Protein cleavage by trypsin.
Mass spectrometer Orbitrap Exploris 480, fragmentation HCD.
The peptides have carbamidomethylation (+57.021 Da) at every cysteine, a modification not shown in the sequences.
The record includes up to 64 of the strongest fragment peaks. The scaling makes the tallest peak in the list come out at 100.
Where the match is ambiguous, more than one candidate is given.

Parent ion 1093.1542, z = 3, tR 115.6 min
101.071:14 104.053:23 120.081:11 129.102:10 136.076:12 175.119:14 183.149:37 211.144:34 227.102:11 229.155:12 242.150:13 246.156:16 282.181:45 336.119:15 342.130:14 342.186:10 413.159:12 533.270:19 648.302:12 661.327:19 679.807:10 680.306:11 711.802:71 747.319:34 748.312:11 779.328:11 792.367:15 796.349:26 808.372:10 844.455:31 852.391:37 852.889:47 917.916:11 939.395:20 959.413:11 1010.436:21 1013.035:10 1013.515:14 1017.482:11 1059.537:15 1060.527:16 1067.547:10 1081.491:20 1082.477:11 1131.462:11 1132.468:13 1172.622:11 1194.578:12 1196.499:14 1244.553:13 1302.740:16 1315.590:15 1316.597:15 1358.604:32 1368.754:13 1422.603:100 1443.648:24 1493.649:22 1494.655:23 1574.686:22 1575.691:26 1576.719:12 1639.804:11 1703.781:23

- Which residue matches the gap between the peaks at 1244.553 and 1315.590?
  That is a gap of 71.037, so it matches alanine (A) (residue mass 71.037).

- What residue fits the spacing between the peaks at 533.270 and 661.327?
  The residue matching the gap of 128.057 is glutamine (Q), residue mass 128.059.

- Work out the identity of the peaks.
  175.119 -> y1+ +R, 246.156 -> y2+ +A, 533.270 -> y5+ +SAE, 661.327 -> y6+ +Q, 792.367 -> y7+ +M, 939.395 -> y8+ +M[+15.9949], 1010.436 -> y9+ +A, 1081.491 -> y10+ +A, 1196.499 -> y11+ +D, 1422.603 -> y13+ +PE, 711.802 -> y13++, 1493.649 -> y14+ +A, 747.319 -> y14++, 1703.781 -> y16+ +PI, 852.391 -> y16++, 917.916 -> y17++ +M, 336.119 -> b3+ +YGD, 796.349 -> b7+, 959.413 -> b8+ +Y, 1131.462 -> b10+ +GD, 1244.553 -> b11+ +L, 1315.590 -> b12+ +A, 1443.648 -> b13+ +Q, 1574.686 -> b14+ +M, 1017.482 -> y10-CH4SO+, 1358.604 -> y13-CH4SO+, 679.807 -> y13-CH4SO++, 183.149 -> internal PI-CO, 211.144 -> internal PI, 227.102 -> internal PE, 282.181 -> internal PIA, 342.130 -> internal PED, 342.186 -> internal MPI, 101.071 -> Q immonium, 104.053 -> M immonium, 120.081 -> F immonium, 136.076 -> Y immonium, 680.306 -> y13-CH4SO++ isotope, 852.889 -> y16++ isotope, 1132.468 -> b10+ isotope, 1316.597 -> b12+ isotope, 1494.655 -> y14+ isotope, 1575.691 -> b14+ isotope

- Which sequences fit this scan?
  YGDVFDVYGDLAQMPIAPEDAAM[+15.9949]MQSAEAR
Confidence: very likely, 85%
Other contenders: YGDVFDVYGDLAQMPIAPEDAAMM[+15.9949]QSAEAR (long shot, 15%)
Too few site-determining ions to place the modification firmly.

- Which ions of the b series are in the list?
  b3, b7, b8, b10, b11, b12, b13 and b14.

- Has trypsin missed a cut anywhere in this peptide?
  Missed cleavages: none.

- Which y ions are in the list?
  y1, y2, y5, y6, y7, y8, y9, y10, y11, y13, y14, y16 and y17.

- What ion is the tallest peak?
  The ion y13+ accounts for m/z 1422.603: the last 13 residues (PEDAAMMQSAEAR), charge 1+.